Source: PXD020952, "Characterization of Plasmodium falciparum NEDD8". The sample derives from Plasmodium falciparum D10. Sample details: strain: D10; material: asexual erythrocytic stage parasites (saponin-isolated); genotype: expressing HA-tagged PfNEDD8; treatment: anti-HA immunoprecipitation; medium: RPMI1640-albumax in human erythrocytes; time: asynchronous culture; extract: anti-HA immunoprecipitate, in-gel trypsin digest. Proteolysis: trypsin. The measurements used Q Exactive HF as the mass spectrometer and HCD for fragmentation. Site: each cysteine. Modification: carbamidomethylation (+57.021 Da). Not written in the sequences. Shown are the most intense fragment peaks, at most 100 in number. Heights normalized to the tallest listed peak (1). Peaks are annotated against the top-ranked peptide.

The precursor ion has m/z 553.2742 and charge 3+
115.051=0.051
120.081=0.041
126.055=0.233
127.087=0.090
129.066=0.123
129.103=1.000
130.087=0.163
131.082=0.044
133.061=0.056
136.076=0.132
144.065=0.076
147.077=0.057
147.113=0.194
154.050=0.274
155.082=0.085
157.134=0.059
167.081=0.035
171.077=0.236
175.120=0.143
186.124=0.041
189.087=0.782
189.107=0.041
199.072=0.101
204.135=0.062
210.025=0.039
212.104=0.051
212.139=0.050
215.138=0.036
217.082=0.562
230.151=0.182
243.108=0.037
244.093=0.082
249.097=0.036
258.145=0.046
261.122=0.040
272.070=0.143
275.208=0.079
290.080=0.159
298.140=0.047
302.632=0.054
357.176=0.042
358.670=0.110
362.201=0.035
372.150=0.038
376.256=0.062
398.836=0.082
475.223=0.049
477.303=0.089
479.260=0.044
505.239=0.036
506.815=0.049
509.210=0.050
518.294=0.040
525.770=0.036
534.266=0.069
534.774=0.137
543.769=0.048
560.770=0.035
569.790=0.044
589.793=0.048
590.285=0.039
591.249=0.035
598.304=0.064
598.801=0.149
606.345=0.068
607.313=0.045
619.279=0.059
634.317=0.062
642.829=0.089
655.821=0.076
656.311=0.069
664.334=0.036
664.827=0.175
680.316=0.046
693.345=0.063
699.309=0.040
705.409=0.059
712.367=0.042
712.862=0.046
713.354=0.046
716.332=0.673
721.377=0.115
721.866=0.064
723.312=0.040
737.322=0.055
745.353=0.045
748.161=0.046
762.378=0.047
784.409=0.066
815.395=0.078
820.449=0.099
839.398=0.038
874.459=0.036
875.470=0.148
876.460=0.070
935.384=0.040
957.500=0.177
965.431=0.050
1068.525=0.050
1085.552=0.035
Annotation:
147.113: y1
275.208: y2
376.256: y3
477.303: y4
606.345: y5
705.409: y6
820.449: y7
957.500: y8
479.260: y8²⁺
1085.552: y9
607.313: y10²⁺
664.827: y11²⁺
217.082: b2
129.103: y1-H2O
130.087: y1-NH3
230.151: y4-H2O²⁺
1068.525: y9-NH3
534.774: y9-NH3²⁺
598.304: y10-H2O²⁺
598.801: y10-NH3²⁺
655.821: y11-H2O²⁺
656.311: y11-NH3²⁺
712.367: y12-H2O²⁺
712.862: y12-NH3²⁺
199.072: b2-H2O
935.384: b8-H2O
189.087: a2
357.176: internal-LN(deam)Q
372.150: internal-N(deam)QQ
509.210: internal-N(deam)QQH
Sequences that fit:
- SELN(deam)QQHDVETTKK: 90%
PTMs: deamidation on N4
Monoisotopic mass: 1656.7955 Da
Backbone bonds with an ion: 12 of 13
Protein: 40S ribosomal protein S6 (PF3D7_1342000, Q8IDR9)
Position in protein: 217-230
Protein's organism: Plasmodium falciparum
Neutral mass: 1656.801 Da
Order taken from the database: S1-E2